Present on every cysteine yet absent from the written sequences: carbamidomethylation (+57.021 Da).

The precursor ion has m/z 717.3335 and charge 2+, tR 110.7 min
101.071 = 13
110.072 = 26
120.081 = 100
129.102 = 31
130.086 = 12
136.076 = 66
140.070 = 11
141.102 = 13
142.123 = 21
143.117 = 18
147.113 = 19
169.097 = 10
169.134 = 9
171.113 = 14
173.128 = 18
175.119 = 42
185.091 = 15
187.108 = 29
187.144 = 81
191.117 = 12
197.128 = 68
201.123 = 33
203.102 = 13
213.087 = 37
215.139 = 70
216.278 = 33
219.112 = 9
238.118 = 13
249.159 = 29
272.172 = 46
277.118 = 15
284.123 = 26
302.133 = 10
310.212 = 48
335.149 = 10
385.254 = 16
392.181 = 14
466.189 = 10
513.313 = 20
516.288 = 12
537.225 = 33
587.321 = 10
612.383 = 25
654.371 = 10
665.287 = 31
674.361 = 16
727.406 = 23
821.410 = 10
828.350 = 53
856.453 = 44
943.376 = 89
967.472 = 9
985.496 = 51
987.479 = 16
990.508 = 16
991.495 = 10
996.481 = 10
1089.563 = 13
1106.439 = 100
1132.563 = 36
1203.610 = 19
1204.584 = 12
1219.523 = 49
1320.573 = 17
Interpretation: ITLYDYQAMCR, probability 99%
Modified residues: only the fixed ones | Elemental formula: C62H96N16O19S2 | Precursor error: +3.2 ppm | Backbone bonds with an ion: 10 of 10 | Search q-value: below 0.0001 | Protein's organism: Homo sapiens
Peaks accounted for: Imm-Q at 101.071; Imm-Y at 136.076; y1+ at 175.119; a2+ at 187.144; b2-H2O+ at 197.128; b2+ at 215.139; b3-H2O+ at 310.212; y2+ at 335.149; int. LYD at 392.181; y3+ at 466.189; y4+ at 537.225; y5+ at 665.287; y6+ at 828.350; y7+ at 943.376; y8+ at 1106.439; y9+ at 1219.523; y10+ at 1320.573
Looks chimeric with: ETAFEEDVQLPR, charge 2, m/z 717.35; its peaks: y2+ at 272.172; b3+ at 302.133; y3+ at 385.254; y4+ at 513.313; y5+ at 612.383; y6+ at 727.406; y7+ at 856.453; y8+ at 985.496; y9+ at 1132.563

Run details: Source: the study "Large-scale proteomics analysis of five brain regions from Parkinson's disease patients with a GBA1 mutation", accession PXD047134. Taxon: Homo sapiens. Sample details: material: brain tissue; clinical group: idiopathic Parkinson's disease. Proteolytic enzyme: trypsin. The measurements used Q Exactive HF as the mass spectrometer and HCD for fragmentation.